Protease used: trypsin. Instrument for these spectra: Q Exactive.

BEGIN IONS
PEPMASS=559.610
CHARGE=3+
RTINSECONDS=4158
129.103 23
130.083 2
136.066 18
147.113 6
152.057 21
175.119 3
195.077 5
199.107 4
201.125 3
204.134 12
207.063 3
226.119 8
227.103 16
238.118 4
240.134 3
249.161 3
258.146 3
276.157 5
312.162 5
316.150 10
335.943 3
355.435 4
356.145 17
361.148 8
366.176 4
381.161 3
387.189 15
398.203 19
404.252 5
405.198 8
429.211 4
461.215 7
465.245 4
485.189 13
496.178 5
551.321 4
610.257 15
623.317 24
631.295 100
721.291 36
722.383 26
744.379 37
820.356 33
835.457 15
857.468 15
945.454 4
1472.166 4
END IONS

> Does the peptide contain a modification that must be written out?
Yes, namely phosphorylation on S3.

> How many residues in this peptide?
It contains 14 residues.

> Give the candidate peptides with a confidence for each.
1) KES[Phospho]APQVLLPEEEK (confidence 99%)

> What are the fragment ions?
m/z 147.11: y1
m/z 276.16: y2
m/z 405.20: y3
m/z 631.30: y5
m/z 316.15: y5^2
m/z 744.38: y6
m/z 857.47: y7
m/z 258.15: b2
m/z 496.18: b4
m/z 721.29: b6
m/z 361.15: b6^2
m/z 820.36: b7
m/z 129.10: y1-18
m/z 387.19: y3-18
m/z 240.13: b2-18
m/z 398.20: b4-98
m/z 623.32: b6-98
m/z 312.16: b6-98^2
m/z 722.38: b7-98
m/z 835.46: b8-98
m/z 199.11: PE-28 internal
m/z 226.12: PQ internal
m/z 227.10: PE internal
m/z 356.15: PEE internal
m/z 485.19: PEEE internal